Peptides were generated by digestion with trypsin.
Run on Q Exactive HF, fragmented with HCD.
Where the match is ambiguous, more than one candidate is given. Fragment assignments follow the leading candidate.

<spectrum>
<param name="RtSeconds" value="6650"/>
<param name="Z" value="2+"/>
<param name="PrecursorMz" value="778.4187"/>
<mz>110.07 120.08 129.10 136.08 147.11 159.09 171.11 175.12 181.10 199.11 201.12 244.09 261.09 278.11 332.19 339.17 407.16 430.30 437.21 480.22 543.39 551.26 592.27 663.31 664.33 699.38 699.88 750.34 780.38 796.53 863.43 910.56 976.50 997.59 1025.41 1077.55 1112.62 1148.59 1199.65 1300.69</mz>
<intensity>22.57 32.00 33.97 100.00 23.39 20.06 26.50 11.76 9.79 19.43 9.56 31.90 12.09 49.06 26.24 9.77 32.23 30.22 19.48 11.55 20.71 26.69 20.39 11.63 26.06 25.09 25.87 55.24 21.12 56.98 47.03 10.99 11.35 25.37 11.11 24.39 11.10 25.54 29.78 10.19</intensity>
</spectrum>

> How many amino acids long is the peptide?
Residues: 16.

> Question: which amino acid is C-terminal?
Lysine, written K.

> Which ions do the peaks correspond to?
y1-H2O at 129.10 | y1 at 147.11 | b4-H2O at 339.17 | y4 at 430.30 | y5 at 543.39 | y14++ at 699.38 | y14++ 13C at 699.88 | y8 at 796.53 | y9 at 910.56 | y10 at 997.59 | y11 at 1112.62 | y12 at 1199.65 | y13 at 1300.69

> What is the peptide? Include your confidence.
- TGPTSDSNPGVLGLLK | 99%
Probably co-isolated: YNEATLLSAMEGAGK (2+, m/z 777.88): b2 at 278.11 | y4 at 332.19 | b3 at 407.16 | y6 at 592.27 | y7 at 663.31 | y8 at 750.34 | y10 at 976.50 | y12 at 1148.59